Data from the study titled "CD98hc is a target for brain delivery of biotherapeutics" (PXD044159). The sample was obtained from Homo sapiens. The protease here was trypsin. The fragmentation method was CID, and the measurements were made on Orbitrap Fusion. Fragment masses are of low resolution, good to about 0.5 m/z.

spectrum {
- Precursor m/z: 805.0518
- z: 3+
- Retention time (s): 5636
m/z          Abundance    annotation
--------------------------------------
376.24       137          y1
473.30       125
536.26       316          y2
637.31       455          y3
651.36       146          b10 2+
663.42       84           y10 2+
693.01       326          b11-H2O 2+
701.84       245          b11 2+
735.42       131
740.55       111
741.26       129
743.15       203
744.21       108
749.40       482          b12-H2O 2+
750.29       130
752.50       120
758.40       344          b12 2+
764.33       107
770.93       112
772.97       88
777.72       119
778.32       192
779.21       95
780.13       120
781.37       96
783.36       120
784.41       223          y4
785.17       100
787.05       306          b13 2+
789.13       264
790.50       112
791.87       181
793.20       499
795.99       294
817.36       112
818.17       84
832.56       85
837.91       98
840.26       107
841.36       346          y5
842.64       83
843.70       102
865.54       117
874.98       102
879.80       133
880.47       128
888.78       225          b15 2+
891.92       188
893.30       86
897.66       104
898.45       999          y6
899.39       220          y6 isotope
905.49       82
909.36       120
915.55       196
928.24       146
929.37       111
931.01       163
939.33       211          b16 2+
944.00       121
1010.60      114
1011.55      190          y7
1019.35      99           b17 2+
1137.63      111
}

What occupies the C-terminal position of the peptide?
K (lysine).

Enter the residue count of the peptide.
Peptide length = 18 residues.

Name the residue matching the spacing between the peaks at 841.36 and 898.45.
For a gap of 57.09, the match is glycine (G), with residue mass 57.02.

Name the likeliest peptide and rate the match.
{"QHNC[Carbamidomethyl]QFLC[Carbamidomethyl]VNTIGGFTC[Carbamidomethyl]K[TMT6plex]": "fairly high", "QHNC[Carbamidomethyl]QFLC[Carbamidomethyl]VNTLGGFTC[Carbamidomethyl]K[TMT6plex]": "very low"}

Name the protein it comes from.
Fibrillin-1 (FBN1, P35555), residues 2493 to 2510; the same sequence is also encoded elsewhere (other genes: 1).

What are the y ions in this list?
y1, y2, y3, y4, y5, y6, y7 and y10.